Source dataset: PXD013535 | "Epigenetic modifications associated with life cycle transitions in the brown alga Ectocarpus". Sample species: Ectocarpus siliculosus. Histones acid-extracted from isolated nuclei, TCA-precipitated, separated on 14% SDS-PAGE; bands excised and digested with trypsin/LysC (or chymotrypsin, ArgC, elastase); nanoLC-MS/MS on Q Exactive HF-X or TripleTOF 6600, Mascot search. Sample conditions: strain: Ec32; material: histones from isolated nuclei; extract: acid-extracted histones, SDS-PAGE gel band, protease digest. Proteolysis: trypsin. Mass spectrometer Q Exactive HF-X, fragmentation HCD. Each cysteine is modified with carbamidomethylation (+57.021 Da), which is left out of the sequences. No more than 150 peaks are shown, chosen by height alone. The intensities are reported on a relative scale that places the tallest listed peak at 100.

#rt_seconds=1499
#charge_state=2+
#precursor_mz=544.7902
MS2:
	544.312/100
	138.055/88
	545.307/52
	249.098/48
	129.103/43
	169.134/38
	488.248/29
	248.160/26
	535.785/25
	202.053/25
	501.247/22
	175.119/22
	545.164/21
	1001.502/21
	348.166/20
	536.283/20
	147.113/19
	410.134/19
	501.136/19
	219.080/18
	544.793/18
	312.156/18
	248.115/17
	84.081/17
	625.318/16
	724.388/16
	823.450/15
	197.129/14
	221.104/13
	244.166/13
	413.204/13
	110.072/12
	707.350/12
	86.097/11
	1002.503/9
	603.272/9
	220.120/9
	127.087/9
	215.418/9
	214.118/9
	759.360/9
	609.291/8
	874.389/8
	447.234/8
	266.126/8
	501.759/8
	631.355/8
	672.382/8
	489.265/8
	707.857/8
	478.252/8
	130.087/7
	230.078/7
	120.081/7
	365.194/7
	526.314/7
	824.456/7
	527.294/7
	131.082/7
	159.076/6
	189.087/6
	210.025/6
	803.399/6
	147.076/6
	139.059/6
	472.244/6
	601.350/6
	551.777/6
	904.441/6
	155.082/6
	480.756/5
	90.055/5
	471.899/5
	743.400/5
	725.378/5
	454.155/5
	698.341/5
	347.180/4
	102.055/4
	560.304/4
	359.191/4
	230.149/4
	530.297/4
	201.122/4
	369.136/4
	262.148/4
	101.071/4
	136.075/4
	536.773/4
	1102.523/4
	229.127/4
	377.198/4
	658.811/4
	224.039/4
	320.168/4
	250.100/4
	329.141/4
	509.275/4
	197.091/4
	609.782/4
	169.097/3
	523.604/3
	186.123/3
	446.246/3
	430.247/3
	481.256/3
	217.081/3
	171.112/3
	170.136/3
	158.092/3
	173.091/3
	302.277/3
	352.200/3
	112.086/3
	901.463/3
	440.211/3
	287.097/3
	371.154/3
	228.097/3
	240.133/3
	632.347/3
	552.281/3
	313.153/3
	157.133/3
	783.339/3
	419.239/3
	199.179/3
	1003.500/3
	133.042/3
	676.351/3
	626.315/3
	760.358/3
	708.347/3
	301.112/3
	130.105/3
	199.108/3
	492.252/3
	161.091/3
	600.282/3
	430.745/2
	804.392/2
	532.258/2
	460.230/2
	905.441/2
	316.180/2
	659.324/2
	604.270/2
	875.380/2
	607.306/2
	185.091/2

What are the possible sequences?
QHVVFTETK
Est. probability: 99%

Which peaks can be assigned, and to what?
147.113 [y1], 248.160 [y2], 377.198 [y3], 478.252 [y4], 625.318 [y5], 724.388 [y6], 823.450 [y7], 480.756 [y8++], 266.126 [b2], 365.194 [b3], 129.103 [y1-H2O], 130.087 [y1-NH3], 230.149 [y2-H2O], 359.191 [y3-H2O], 607.306 [y5-H2O], 707.350 [y6-NH3], 472.244 [y8-NH3++], 248.115 [b2-H2O], 249.098 [b2-NH3], 347.180 [b3-H2O], 348.166 [b3-NH3], 446.246 [b4-H2O], 447.234 [b4-NH3], 101.071 [a1], 535.785 [prec-H2O++], 544.793 [prec++], 84.081 [immonium K-NH3], 102.055 [immonium E], 110.072 [immonium H], 120.081 [immonium F], 130.105 [y1-H2O isotope], 250.100 [b2-NH3 isotope], 481.256 [y8++ isotope], 536.283 [prec-H2O++ isotope], 708.347 [y6-NH3 isotope], 824.456 [y7 isotope]

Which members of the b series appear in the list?
b2 and b3.

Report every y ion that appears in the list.
y1, y2, y3, y4, y5, y6, y7 and y8.

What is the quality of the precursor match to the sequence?
The deviation from the calculated m/z of 544.7904 is -0.3 ppm.